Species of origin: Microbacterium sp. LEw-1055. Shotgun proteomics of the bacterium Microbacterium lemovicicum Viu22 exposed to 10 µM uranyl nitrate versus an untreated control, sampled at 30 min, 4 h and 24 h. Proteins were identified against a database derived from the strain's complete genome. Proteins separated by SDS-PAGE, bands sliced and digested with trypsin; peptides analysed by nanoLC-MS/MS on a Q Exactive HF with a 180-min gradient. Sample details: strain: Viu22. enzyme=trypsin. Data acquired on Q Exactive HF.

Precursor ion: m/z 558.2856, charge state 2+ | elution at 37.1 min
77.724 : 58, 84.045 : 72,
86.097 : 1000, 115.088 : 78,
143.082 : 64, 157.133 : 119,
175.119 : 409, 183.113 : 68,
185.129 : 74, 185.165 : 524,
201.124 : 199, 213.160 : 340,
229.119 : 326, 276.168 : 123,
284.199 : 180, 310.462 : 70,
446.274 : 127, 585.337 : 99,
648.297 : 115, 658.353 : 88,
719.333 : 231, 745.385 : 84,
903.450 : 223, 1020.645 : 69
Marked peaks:
mz,ion
175.119,y1
446.274,y4
658.353,y6
745.385,y7
229.119,b2
201.124,a2
115.088,internal AA-CO
143.082,internal AA
86.097,imm(L/I)
Candidate sequences:
* LDAASPDASLR, probability 0.90
Modifications: none; Chemical formula: C46H78N14O18; Calculated mass: 1114.5619 Da; Mass error: -4.7 ppm; Intensity explained: 50%; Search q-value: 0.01; Order not fixed by the main ion series: L1-D2, P6-D7, A8-L10
Another precursor seems to contribute: LVALAQDETR [z=2] - b2 213.160, y2 276.168, b3 284.199, y5 648.297, y6 719.333, y8 903.450